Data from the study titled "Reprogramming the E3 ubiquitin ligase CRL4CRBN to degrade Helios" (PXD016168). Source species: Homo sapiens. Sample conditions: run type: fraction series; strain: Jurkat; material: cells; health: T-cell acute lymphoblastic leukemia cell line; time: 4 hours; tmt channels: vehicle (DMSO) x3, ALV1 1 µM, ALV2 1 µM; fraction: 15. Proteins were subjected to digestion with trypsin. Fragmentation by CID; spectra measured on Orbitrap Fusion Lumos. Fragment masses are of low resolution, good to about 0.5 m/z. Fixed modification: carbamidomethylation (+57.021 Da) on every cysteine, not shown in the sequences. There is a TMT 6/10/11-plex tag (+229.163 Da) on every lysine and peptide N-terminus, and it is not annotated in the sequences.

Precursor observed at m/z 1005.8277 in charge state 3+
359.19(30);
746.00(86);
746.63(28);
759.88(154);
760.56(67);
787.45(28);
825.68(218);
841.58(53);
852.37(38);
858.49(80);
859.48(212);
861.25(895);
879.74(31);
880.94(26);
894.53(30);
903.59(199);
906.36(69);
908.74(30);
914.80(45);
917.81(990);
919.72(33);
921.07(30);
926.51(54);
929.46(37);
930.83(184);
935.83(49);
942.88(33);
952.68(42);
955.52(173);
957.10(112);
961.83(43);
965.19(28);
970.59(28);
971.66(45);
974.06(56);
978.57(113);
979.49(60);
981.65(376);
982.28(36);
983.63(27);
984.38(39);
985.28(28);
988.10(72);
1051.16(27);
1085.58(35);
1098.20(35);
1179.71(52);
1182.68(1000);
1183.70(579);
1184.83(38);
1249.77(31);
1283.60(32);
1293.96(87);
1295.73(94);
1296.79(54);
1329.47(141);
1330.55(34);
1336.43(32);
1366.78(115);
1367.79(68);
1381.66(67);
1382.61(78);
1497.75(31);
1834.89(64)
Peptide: ETGFVESAESDHMAIPGGNQSVLAPSR
Confidence in the match: high, 99%
Chemical formula: C125[13C]4H204N35[15N]O45S | Calculated mass: 3014.4607 Da | Matched intensity: 62% | Bonds covered: 10 of 26 | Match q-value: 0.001 | Neutral mass: 3014.461 Da
Peak assignments:
mz,ion
971.66,y9
1085.58,y11
1182.68,y12
1295.73,y13
1366.78,y14
1497.75,y15
983.63,y19++
1179.71,b9
1381.66,b11
759.88,b12++
825.68,b13++
861.25,b14++
917.81,b15++
1293.96,b23++
957.10,b16-H2O++
1329.47,y26++ or b24++
1183.70,y12 isotope
1296.79,y13 isotope
1367.79,y14 isotope